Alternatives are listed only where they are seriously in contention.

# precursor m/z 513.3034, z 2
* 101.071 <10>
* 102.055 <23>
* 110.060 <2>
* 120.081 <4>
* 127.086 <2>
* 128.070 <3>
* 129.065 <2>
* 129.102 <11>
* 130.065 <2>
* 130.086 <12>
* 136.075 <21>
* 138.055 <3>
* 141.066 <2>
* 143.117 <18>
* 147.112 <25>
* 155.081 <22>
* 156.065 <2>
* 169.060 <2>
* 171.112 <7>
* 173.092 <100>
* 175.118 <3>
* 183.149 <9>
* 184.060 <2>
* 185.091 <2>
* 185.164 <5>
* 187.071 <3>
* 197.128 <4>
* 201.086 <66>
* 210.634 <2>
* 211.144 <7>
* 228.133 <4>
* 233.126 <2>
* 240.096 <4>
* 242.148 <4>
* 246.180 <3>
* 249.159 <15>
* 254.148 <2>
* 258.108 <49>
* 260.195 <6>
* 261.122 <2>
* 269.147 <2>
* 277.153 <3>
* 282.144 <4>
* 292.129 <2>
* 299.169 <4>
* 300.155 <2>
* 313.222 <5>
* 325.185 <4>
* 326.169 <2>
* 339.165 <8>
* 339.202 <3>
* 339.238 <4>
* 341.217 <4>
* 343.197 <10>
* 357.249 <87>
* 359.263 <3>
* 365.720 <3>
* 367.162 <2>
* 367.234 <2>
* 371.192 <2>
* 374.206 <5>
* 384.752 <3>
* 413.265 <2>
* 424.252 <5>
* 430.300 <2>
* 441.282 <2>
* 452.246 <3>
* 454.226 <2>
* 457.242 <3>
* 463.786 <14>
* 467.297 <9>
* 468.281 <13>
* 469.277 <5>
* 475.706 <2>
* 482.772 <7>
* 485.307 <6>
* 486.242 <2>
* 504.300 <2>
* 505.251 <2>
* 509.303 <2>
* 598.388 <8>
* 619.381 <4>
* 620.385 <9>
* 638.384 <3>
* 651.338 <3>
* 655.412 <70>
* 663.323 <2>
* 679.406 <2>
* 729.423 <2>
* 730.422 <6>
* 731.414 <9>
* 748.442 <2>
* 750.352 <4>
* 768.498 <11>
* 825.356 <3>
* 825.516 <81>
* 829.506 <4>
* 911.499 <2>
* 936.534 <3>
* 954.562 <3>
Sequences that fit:
  AEGLGLQPLK | 99%
Modified residues: none | Monoisotopic mass: 1024.5917 Da | Precursor error: +0.5 ppm | Explained intensity: 74% | Neutral mass: 1024.592 Da
Assignments: 147.112 (y1); 260.195 (y2); 357.249 (y3); 485.307 (y4); 598.388 (y5); 655.412 (y6); 768.498 (y7); 384.752 (y7²⁺); 825.516 (y8); 413.265 (y8²⁺); 954.562 (y9); 201.086 (b2); 258.108 (b3); 371.192 (b4); 129.102 (y1-H2O); 130.086 (y1-NH3); 339.238 (y3-H2O); 467.297 (y4-H2O); 468.281 (y4-NH3); 638.384 (y6-NH3); 240.096 (b3-H2O); 651.338 (b7-H2O); 173.092 (a2); 343.197 (a4); 504.300 (prec-H2O²⁺); 143.117 (internal GL-CO); 169.060 (internal EG-H2O); 171.112 (internal GL); 183.149 (internal PL-CO); 187.071 (internal EG); 211.144 (internal PL); 228.133 (internal GLG); 242.148 (internal LQ); 282.144 (internal EGL-H2O); 299.169 (internal GLQ); 300.155 (internal EGL); 339.202 (internal LQP); 341.217 (internal GLGL); 101.071 (immonium Q); 102.055 (immonium E)

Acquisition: The sample derives from Marchantia polymorpha. Experimental condition: run type: fraction series; material: thallus with rhizoids; pooled conditions: Tak-1, Tak-2, Mpfer-1, Mpmri-1; extract: strong cation exchange fractionation; fraction: SCX fraction 6. Digestion of the proteins employed trypsin. The instrument was Q Exactive Plus, and the fragmentation method was HCD.